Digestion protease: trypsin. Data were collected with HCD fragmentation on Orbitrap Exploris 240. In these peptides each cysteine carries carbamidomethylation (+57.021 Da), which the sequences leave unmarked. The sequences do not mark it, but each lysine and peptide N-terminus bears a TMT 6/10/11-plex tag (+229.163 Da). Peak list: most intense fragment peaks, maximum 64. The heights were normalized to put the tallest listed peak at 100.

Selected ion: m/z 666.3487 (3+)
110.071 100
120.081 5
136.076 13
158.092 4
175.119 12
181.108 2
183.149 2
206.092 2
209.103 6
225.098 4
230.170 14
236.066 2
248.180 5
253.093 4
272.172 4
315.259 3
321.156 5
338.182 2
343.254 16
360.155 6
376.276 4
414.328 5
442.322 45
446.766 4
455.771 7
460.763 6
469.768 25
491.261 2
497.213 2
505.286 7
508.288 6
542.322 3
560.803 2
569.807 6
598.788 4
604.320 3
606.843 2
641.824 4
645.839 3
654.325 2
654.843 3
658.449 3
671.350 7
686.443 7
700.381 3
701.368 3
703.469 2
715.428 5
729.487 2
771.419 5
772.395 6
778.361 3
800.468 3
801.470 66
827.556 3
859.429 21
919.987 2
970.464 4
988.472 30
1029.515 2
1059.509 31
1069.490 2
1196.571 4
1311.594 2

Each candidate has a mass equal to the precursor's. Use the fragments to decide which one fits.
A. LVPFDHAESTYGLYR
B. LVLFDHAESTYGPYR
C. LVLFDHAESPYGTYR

Pick A, LVPFDHAESTYGLYR.

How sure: 99%
Fragment assignments:
y1+ +R	175.12
y2+ +Y	338.18
y4+ +GL	508.29
y5+ +Y	671.35
y6+ +T	772.40
y7+ +S	859.43
y8+ +E	988.47
y9+ +A	1059.51
y10+ +H	1196.57
y10++	598.79
y11+ +D	1311.59
y13++ +PF	778.36
b1+ +L	343.25
b2+ +V	442.32
b4+ +PF	686.44
b5+ +D	801.47
b6++ +H	469.77
b7++ +A	505.29
b8++ +E	569.81
y1-NH3+	158.09
y2-NH3+	321.16
y4-NH3+	491.26
y5-NH3+	654.33
y8-H2O+	970.46
b6-H2O++	460.76
b8-H2O++	560.80
b9-H2O++	604.32
b10-H2O++	654.84
a1+	315.26
a2+	414.33
a4+	658.45
int. HA-CO	181.11
int. HA	209.10
int. DH-CO	225.10
int. DH	253.09
int. PFD	360.16
int. PFDH	497.21
imm. H	110.07
imm. F	120.08
imm. Y	136.08
intact tag	230.17